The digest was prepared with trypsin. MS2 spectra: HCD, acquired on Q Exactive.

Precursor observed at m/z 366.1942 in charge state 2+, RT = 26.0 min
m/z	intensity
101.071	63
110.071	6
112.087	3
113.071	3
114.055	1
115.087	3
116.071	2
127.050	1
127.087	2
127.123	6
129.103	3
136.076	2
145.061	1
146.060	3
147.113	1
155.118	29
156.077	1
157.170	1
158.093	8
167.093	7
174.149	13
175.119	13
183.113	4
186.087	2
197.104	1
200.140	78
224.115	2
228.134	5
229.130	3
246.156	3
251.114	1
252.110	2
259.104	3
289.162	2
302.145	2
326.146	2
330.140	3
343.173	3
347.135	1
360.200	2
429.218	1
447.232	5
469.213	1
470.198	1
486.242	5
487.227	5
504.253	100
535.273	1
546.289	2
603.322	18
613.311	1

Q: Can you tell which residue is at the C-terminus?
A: R = arginine.

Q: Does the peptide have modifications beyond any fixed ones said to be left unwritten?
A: Yes, this peptide carries carbamidomethylation on the N-terminus.

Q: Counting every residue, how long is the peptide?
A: It has 7 residues.

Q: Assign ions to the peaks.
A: 175.12 is y1; 246.16 is y2; 360.20 is y3; 447.23 is y4; 504.25 is y5; 603.32 is y6; 228.13 is b2; 158.09 is y1-NH3; 229.13 is y2-NH3; 343.17 is y3-NH3; 429.22 is y4-H2O; 486.24 is y5-H2O; 487.23 is y5-NH3; 101.07 is a1; 200.14 is a2; 127.05 is internal GS-H2O; 145.06 is internal GS; 186.09 is internal NA; 259.10 is internal GSN; 330.14 is internal GSNA; 112.09 is imm. R-NH3

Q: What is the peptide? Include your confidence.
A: [Carbamidomethyl]-AVGSNAR [85%]

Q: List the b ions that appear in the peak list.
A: b2.